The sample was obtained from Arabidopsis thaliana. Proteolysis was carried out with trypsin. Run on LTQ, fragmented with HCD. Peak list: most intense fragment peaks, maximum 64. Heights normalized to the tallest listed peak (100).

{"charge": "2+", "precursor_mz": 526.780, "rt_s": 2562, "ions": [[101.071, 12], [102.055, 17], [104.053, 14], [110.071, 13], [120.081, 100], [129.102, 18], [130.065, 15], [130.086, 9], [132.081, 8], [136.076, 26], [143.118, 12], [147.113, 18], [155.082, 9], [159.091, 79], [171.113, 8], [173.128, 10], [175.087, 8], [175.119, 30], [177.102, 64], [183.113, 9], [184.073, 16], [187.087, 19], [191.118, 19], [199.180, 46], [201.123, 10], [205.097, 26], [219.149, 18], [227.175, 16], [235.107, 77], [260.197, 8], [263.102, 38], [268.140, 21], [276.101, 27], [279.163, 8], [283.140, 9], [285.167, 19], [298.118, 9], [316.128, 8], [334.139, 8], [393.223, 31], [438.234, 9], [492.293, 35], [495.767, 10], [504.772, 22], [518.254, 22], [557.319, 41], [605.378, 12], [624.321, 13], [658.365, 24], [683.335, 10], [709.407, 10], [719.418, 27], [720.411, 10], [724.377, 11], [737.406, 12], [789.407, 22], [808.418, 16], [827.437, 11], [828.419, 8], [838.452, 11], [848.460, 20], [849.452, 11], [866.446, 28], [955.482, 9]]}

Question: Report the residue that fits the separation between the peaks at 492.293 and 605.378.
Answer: Taking the difference yields 113.085, in agreement with leucine or isoleucine (L/I), residue mass 113.084.

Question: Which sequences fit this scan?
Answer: {"GFENLVFAR": "firm"}

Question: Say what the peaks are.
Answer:
imm E 102.055
imm F 120.081
y1 175.119
a2 177.102
b2-H2O 187.087
b2 205.097
b3-H2O 316.128
b3 334.139
y3 393.223
y4 492.293
y5 605.378
y6 719.418
y7 848.460

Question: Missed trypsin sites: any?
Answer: Count: 0.